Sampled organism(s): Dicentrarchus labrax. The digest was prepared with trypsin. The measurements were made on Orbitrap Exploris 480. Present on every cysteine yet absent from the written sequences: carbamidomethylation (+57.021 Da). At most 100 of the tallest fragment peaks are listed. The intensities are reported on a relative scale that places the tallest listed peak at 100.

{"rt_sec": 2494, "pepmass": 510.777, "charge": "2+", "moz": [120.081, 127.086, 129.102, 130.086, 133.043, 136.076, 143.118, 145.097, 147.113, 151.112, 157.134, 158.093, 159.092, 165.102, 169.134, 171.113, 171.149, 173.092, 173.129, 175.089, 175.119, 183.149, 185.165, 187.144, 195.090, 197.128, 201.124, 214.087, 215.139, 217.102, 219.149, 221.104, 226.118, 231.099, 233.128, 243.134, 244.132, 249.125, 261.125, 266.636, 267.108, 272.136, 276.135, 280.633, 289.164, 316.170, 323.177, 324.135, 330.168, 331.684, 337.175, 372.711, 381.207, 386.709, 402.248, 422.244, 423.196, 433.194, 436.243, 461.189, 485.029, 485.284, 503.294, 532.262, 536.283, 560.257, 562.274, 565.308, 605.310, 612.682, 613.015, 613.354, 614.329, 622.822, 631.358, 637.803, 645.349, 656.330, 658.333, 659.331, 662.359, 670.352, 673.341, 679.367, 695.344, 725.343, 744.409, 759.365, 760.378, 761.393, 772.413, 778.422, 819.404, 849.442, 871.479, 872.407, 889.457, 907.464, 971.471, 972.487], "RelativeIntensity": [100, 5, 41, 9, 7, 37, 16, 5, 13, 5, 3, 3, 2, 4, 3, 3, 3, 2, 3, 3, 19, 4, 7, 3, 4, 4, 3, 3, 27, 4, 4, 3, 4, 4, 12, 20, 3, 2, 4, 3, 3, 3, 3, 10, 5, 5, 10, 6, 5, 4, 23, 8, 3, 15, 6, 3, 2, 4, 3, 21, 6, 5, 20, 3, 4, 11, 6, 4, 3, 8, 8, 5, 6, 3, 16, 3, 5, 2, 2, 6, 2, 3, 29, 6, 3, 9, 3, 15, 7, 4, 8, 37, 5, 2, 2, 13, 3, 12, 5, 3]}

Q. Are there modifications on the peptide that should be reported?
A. None to report.

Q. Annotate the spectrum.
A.
120.081 imm. F
158.093 y1-NH3
175.119 y1
215.139 a2
243.134 b2
272.136 y2-NH3
289.164 y2
402.248 y3
485.284 y4-H2O
503.294 y4
614.329 y5-NH3
631.358 y5
761.393 y6-NH3
778.422 y6
889.457 y7-H2O
907.464 y7

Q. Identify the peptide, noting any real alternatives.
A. LEFQTINR
Conf.: 99%

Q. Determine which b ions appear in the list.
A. b2.

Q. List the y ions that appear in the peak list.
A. y1, y2, y3, y4, y5, y6 and y7.

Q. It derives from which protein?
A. Pentraxin family member (LOC127366690, A0A0X8YBW0), residues 206 to 213.

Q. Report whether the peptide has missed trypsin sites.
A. No missed sites.